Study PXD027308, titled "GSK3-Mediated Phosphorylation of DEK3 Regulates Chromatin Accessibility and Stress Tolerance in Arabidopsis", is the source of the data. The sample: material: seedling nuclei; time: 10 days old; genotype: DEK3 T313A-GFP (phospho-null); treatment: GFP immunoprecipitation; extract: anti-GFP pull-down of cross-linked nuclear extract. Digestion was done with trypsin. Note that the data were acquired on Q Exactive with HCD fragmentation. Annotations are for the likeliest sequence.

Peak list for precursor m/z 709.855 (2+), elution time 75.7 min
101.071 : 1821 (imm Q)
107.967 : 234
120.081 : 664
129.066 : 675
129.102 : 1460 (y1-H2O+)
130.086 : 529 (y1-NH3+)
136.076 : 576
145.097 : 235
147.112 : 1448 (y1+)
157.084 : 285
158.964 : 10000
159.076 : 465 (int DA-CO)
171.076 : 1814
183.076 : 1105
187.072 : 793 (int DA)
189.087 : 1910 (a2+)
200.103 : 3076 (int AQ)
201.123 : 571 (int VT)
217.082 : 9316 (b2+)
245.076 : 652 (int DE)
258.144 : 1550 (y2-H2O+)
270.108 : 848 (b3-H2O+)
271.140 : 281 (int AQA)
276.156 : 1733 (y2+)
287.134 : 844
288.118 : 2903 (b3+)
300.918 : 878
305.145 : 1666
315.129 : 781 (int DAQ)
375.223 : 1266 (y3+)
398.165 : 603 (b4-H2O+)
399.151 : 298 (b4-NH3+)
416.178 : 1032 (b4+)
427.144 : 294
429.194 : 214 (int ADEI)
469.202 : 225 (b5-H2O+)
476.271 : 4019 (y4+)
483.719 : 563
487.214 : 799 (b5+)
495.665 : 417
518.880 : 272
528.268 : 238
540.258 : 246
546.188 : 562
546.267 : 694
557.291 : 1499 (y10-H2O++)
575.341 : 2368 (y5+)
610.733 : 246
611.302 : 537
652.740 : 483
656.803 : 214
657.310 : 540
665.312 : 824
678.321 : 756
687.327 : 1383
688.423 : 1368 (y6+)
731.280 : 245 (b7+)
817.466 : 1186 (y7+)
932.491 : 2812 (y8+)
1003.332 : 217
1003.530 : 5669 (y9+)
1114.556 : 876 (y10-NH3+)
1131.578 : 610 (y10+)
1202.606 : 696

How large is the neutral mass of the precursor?
1417.695 Da [(m/z − 1.00728) × 2].

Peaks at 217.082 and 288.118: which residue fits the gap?
The gap equals 71.036 and corresponds to alanine (A), which has a residue mass of 71.037.

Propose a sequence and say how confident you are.
TDAQADEIVTVEK (confidence 0.99)

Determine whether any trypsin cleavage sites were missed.
No missed cleavages.

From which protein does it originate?
Small ribosomal subunit protein bS20c (RPS20, Q9ASV6), residues 129 to 141 (not unique: other genes encoding it, 1).

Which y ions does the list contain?
y1, y2, y3, y4, y5, y6, y7, y8, y9 and y10.